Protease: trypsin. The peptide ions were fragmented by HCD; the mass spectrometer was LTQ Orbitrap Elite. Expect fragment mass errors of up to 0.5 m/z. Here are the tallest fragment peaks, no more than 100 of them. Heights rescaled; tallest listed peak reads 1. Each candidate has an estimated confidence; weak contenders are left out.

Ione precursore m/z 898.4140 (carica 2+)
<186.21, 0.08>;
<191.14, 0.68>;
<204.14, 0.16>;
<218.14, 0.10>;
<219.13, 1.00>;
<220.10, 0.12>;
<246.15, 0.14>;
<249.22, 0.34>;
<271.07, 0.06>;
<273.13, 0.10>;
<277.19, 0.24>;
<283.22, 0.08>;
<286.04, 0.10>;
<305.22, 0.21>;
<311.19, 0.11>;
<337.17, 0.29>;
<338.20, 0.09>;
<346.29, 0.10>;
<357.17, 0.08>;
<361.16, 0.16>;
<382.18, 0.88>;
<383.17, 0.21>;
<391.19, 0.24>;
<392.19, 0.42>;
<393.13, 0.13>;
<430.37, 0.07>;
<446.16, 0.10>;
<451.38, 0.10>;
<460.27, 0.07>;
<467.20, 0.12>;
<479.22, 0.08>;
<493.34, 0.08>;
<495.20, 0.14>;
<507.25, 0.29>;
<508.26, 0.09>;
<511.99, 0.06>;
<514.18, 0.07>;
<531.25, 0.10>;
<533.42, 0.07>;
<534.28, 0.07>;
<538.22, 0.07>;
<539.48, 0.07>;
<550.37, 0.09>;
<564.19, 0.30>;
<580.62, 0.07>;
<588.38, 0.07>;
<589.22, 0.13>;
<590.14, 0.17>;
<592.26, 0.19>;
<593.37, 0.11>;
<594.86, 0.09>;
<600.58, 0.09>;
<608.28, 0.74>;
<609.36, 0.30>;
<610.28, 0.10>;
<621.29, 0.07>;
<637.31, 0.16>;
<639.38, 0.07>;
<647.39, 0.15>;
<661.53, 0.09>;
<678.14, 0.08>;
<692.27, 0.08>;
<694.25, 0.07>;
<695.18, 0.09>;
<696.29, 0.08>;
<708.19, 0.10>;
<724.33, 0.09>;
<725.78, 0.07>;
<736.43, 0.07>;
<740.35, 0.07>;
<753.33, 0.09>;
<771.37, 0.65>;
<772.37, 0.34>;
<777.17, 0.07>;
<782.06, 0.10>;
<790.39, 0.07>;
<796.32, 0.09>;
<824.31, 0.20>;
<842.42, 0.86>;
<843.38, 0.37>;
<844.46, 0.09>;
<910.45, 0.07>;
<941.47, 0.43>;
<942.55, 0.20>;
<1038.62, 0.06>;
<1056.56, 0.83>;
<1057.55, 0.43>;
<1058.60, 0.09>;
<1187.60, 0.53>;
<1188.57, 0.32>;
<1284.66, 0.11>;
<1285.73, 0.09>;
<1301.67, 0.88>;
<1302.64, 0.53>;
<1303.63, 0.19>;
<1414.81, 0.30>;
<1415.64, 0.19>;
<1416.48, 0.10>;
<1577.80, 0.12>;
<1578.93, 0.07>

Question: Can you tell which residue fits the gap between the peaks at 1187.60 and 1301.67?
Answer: Observed 114.07, residue mass 114.04, matched to asparagine (N).

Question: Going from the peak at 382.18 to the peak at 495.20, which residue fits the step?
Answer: The spacing of 113.02 matches leucine or isoleucine (L/I), whose residue mass is 113.08.

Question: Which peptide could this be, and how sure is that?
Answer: {"AFYLNMDVAYTDSTGK": "99%"}

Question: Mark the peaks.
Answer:
  186.21 y2-18
  191.14 a2
  204.14 y2
  219.13 b2
  305.22 y3
  382.18 b3
  383.17 b3 M+1
  392.19 y4
  393.13 y4 M+1
  467.20 a4
  495.20 b4
  507.25 y5
  508.26 y5 M+1
  592.26 b5-17
  608.28 y6
  609.36 b5
  610.28 b5 M+1
  740.35 b6
  753.33 y7-18
  771.37 y7
  772.37 y7 M+1
  842.42 y8
  843.38 y8 M+1
  941.47 y9
  942.55 y9 M+1
  1038.62 y10-18
  1056.56 y10
  1057.55 y10 M+1
  1187.60 y11
  1301.67 y12
  1302.64 y12 M+1
  1414.81 y13
  1415.64 y13 M+1
  1577.80 y14
  1578.93 y14 M+1

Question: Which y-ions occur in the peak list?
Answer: y2, y3, y4, y5, y6, y7, y8, y9, y10, y11, y12, y13 and y14.